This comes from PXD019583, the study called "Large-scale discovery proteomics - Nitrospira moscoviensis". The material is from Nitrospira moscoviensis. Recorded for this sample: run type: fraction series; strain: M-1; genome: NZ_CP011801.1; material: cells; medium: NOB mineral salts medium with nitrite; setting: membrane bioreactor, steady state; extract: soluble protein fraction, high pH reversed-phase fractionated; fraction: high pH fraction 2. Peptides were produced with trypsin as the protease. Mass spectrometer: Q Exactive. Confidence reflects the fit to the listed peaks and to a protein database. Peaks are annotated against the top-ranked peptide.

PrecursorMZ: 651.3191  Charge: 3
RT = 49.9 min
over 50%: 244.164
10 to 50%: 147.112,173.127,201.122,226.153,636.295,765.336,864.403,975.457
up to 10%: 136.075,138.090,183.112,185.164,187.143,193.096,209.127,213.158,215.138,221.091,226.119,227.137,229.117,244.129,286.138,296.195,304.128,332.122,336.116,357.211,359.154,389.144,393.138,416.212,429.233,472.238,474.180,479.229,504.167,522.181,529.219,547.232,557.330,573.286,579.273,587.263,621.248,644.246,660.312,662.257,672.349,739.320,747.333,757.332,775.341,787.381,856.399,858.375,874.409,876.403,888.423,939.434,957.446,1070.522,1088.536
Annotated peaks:
147.11 y1 +K
244.16 y2 +P
416.21 y4 +GD
579.27 y5 +Y
636.30 y6 +G
765.34 y7 +E
864.40 y8 +V
201.12 b2 +VT
429.23 b4 +ID
557.33 b5 +K
672.35 b6 +D
787.38 b7 +N[+0.9840]
874.41 b8 +S
975.46 b9 +T
1088.54 b10 +I
226.15 y2-18
227.14 y2-17
747.33 y7-18
183.11 b2-18
296.20 b3-18
856.40 b8-18
957.45 b9-18
479.23 b9-18^2+
1070.52 b10-18
173.13 a2
185.16 internal-IV-28
187.14 internal-TI-28
193.10 internal-GY-28
213.16 internal-IV
215.14 internal-TI
221.09 internal-GY
229.12 internal-ID
244.13 internal-DK
286.14 internal-VEG
336.12 internal-YGD
357.21 internal-IDK
359.15 internal-DKD
393.14 internal-GYGD
472.24 internal-IDKD
474.18 internal-DKDN[+0.9840]
136.08 imm Y
Call: VTIDKDN[+0.9840]STIVEGYGDPK
Confidence: near certain
PTMs: deamidation on N7 | Formula: C84H134N20O33 | Precursor mass error: -3.5 ppm | Intensity explained: 83% | Cleavages seen: 14 of 17 | Protein: Chaperonin GroEL (groEL, A0A0K2G9S5) | Protein's organism: Nitrospira moscoviensis | Observed mass: 1950.935 Da